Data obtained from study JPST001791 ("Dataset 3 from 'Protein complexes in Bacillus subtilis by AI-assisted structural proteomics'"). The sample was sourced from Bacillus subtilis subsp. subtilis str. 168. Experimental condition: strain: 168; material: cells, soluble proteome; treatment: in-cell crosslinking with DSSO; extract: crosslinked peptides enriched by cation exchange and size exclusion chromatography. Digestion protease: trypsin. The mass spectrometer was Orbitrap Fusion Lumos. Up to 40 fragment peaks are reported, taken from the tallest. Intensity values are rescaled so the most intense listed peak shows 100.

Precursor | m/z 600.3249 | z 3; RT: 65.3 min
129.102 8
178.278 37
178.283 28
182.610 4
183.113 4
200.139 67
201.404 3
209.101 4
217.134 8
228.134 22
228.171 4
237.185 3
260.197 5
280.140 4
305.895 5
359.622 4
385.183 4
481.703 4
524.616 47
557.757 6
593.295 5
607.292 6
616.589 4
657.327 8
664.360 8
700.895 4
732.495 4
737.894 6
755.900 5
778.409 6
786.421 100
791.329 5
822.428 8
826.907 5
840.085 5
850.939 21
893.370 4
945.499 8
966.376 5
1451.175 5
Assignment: NLPFSFQNQHQVVKL
Posterior probability: 0.90
PTMs: none
Elemental formula: C83H127N23O22
Calculated mass: 1797.9526 Da
Precursor error: +0.1 ppm
Matched intensity: 54%
Bonds covered: 5 of 14
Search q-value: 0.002
Precursor neutral mass: 1797.953 Da
Order not fixed by the main ion series: N1-L2, S5-H10, Q11-V13, K14-L15
Ions assigned:
129.102 8 ?
178.278 37 ?
178.283 28 ?
182.610 4 ?
183.113 4 ?
200.139 67 a2
201.404 3 ?
209.101 4 ?
217.134 8 ?
228.134 22 b2
228.171 4 internal VK
237.185 3 ?
260.197 5 y2
280.140 4 ?
305.895 5 ?
359.622 4 ?
385.183 4 ?
481.703 4 ?
524.616 47 y13(3+)
557.757 6 ?
593.295 5 ?
607.292 6 b10(2+)
616.589 4 ?
657.327 8 ?
664.360 8 y11(2+)
700.895 4 ?
732.495 4 ?
737.894 6 y12(2+)
755.900 5 ?
778.409 6 ?
786.421 100 y13(2+)
791.329 5 ?
822.428 8 ?
826.907 5 ?
840.085 5 ?
850.939 21 ?
893.370 4 ?
945.499 8 ?
966.376 5 ?
1451.175 5 ?